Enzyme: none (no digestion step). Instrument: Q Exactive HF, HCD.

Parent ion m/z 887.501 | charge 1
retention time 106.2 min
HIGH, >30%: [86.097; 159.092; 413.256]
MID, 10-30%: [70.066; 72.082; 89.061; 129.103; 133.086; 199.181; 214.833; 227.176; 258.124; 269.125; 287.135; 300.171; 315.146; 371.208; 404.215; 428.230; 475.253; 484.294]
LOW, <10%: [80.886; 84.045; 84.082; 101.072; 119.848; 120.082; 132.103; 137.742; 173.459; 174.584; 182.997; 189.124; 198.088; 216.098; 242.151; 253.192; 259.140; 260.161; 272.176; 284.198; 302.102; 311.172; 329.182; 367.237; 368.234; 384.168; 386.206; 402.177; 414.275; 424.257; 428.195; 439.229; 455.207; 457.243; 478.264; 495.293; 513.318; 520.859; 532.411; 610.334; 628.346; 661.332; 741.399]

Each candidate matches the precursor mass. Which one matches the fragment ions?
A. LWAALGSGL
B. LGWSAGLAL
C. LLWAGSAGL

Option: C; peptide: LLWAGSAGL. Count the b and y ions that match: 4 for A, 1 for B and 10 for C.

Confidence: firm, 99%
Ion assignments: y1 = 132.10; y2 = 189.12; y3 = 260.16; y5 = 404.22; y6 = 475.25; y7 = 661.33; b2 = 227.18; b3 = 413.26; b4 = 484.29; b6 = 628.35; y3-H2O = 242.15; y4-H2O = 329.18; y5-H2O = 386.21; y6-H2O = 457.24; b6-H2O = 610.33; a2 = 199.18; internal AGS-H2O = 198.09; internal AGS = 216.10; internal WA = 258.12; internal LW-CO = 272.18; internal AGSA = 287.14; internal LW = 300.17; internal WAG = 315.15; internal LWA = 371.21; internal WAGS = 402.18; internal LWAG = 428.23; imm. L/I = 86.10; imm. W = 159.09